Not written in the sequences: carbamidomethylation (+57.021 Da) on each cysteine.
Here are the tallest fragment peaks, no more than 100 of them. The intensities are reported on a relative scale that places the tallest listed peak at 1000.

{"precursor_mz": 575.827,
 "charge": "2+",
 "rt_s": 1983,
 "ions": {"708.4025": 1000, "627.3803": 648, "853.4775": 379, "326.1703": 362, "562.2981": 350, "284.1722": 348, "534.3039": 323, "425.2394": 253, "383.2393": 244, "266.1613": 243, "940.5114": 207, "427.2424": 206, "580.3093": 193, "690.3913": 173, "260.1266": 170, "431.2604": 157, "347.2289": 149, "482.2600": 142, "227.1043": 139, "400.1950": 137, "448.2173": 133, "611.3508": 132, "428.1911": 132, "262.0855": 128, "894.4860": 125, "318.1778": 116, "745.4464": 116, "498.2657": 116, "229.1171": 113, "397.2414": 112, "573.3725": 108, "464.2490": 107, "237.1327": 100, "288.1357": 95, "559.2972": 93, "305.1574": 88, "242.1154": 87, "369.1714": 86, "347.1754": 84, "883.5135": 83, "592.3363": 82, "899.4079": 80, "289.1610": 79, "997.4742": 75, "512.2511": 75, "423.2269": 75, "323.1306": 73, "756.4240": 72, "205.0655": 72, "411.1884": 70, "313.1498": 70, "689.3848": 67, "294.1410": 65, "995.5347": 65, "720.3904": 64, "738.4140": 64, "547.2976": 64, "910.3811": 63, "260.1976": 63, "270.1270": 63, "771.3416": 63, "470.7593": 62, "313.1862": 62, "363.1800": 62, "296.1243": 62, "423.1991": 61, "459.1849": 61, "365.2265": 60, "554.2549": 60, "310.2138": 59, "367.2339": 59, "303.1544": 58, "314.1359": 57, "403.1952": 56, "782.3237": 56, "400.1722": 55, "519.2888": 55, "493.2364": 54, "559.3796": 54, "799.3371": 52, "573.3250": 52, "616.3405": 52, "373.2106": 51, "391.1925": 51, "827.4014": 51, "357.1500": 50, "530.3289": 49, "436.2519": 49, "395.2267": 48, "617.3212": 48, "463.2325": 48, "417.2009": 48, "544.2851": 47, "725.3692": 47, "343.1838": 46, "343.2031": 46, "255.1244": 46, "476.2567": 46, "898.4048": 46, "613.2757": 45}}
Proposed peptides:
- IPSPEPVLGNK 99%
Bonds covered: 8 of 10
Fragment assignments: 318.1778 is y3, 367.2339 is a4, 395.2267 is b4, 427.2424 is y8++, 431.2604 is y4, 470.7593 is y9++, 519.2888 is y10++, 530.3289 is y5, 627.3803 is y6, 720.3904 is b7, 738.4140 is y7-H2O, 756.4240 is y7, 853.4775 is y8, 940.5114 is y9

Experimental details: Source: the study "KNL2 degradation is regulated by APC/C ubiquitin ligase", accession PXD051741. The sample was taken from Arabidopsis thaliana. Proteolysis: trypsin. Run on maXis.